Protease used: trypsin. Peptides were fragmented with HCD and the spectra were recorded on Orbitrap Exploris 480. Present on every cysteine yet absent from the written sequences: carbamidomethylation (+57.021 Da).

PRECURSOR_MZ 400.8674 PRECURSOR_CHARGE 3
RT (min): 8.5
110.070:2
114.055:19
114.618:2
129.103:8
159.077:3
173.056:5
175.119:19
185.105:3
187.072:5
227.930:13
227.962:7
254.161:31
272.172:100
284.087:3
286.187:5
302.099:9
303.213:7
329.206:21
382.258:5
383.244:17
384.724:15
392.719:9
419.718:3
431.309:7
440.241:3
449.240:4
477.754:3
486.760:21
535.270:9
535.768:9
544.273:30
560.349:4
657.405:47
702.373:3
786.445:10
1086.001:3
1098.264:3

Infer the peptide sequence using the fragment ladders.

For precursor m/z 400.8674 and charge 3+: neutral mass 1199.580 Da.

For the y series, read from the C-terminus and start from water plus a proton (19.018):
y1 175.119: +156.101 = R
y2 303.213: +128.094 = K
y3 431.309: +128.096 = K
y4 560.349: +129.040 = E
y5 657.405: +97.056 = P
y6 786.445: +129.040 = E
Going from the last y ion to the whole peptide (MH+): 414.14 = residues left unassigned

Partial sequence: {414.14}EPEKKR.

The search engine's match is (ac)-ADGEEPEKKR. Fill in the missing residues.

Gap 414.14 -> (ac)-ADGE (414.139)
Total: 1199.578 Da calculated, 1199.580 Da from the precursor.

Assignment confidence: confident
Labelled peaks:
ion	m/z
y1 +R	175.119
y2 +K	303.213
y3 +K	431.309
y4 +E	560.349
y5 +P	657.405
y5(2+)	329.206
y6 +E	786.445
y8(2+) +GE	486.760
y9(2+) +D	544.273
b1 +(ac)-A	114.055
y2-NH3	286.187
y6-H2O(2+)	384.724
y7-H2O(2+)	449.240
y8-H2O(2+)	477.754
y9-H2O(2+)	535.270
internal GE-CO	159.077
internal DG	173.056
internal GE	187.072
internal DGE-H2O	284.087
internal DGE	302.099
y9-H2O(2+) isotope	535.768